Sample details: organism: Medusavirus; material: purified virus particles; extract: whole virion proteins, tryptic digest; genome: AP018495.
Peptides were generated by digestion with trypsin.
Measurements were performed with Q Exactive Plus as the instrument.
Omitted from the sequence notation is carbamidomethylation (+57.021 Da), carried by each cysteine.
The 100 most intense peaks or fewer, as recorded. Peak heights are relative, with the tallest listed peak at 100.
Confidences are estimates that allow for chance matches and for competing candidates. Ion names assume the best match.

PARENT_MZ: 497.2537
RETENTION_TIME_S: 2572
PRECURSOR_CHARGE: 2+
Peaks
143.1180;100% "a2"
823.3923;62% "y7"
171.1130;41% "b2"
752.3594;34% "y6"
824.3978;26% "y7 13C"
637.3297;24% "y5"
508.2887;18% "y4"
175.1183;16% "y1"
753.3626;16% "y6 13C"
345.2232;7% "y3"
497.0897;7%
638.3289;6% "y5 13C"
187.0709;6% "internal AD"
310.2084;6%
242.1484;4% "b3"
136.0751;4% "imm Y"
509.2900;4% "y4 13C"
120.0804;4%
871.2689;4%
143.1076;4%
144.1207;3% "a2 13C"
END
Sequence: GLADEYGIR
How sure: confident
Chemical formula: C43H68N12O15
Calculated monoisotopic mass: 992.4927 Da
Precursor error: +0.1 ppm
Cleavages seen: 6 of 8
Residues the ladder does not order: G1-L2, G7-I8